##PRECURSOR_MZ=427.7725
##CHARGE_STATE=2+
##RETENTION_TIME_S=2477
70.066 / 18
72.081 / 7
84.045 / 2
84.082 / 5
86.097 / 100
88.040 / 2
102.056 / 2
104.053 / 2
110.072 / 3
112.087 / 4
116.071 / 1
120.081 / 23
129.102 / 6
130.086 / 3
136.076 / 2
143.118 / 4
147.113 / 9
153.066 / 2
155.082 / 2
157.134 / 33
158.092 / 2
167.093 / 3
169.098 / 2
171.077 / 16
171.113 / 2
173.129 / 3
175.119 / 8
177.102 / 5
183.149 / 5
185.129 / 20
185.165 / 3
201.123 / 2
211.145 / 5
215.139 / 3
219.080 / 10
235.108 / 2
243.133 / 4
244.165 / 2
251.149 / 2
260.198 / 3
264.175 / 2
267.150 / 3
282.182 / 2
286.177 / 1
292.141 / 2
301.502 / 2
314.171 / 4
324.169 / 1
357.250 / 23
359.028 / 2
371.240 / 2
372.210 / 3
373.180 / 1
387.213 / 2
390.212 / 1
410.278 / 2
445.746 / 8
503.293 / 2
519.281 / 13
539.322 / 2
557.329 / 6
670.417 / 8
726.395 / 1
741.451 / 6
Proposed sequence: LALEAPLK, probability 99%
Mods: none; Precursor mass error: +3.7 ppm; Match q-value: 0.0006; Neutral mass: 853.530 Da
Peak annotations: 147.113 = y1 | 260.198 = y2 | 357.250 = y3 | 557.329 = y5 | 670.417 = y6 | 741.451 = y7 | 185.129 = b2 | 129.102 = y1-18 | 130.086 = y1-17 | 410.278 = y4-18 | 539.322 = y5-18 | 157.134 = a2 | 169.098 = int AP | 183.149 = int PL-28 | 211.145 = int PL | 215.139 = int LE-28 | 243.133 = int LE | 282.182 = int APL | 314.171 = int ALE | 70.066 = P immonium | 84.045 = E-18 immonium | 84.082 = K-17 immonium | 86.097 = L/I immonium | 102.056 = E immonium

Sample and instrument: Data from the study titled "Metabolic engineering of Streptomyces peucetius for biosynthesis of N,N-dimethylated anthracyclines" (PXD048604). Origin (species): Streptomyces peucetius subsp. caesius. The protease used was trypsin. Spectra were acquired by HCD fragmentation; the instrument was Q Exactive HF.